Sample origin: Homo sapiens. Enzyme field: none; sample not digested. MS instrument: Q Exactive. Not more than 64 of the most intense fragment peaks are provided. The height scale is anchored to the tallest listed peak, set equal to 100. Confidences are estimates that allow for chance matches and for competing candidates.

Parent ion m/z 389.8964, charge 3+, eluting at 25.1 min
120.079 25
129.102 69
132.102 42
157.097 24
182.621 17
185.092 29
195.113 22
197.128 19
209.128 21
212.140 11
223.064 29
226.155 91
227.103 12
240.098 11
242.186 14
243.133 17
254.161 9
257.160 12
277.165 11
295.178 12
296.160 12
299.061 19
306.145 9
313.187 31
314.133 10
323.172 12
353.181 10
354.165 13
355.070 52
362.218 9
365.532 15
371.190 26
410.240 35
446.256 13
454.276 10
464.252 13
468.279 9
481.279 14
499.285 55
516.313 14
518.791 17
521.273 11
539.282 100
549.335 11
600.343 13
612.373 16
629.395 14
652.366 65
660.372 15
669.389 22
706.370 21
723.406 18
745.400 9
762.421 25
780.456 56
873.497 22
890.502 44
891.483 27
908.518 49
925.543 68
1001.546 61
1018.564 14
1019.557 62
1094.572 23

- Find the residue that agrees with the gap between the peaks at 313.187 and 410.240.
  The gap comes to 97.053. The residue that fits is proline (P), residue mass 97.053.

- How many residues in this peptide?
  The peptide has 10 residues.

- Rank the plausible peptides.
    KPSPELKQQL (0.99)

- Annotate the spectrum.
  y1: 132.102
b3²⁺: 157.097
PS internal: 185.092
b2-NH3: 209.128
b2: 226.155
PE internal: 227.103
LK internal: 242.186
y2-NH3: 243.133
KQ internal: 257.160
b3-H2O: 295.178
b3-NH3: 296.160
b3: 313.187
SPE internal: 314.133
y3-NH3: 371.190
b4: 410.240
PELK internal: 468.279
y4-NH3: 499.285
y4: 516.313
b9²⁺: 518.791
b5-H2O: 521.273
b5: 539.282
y5-NH3: 612.373
y5: 629.395
b6: 652.366
b7: 780.456
b8-H2O: 890.502
b8: 908.518
b9-H2O: 1018.564
b9-NH3: 1019.557

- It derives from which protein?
  Talin-1 (TLN1, Q9Y490), residues 2260 to 2269.

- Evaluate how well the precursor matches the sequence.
  By calculation the m/z is 389.8959, which means an error of +1.2 ppm.

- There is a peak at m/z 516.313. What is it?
  mz=516.313; ion=y4; description=the last 4 residues (KQQL), charge 1+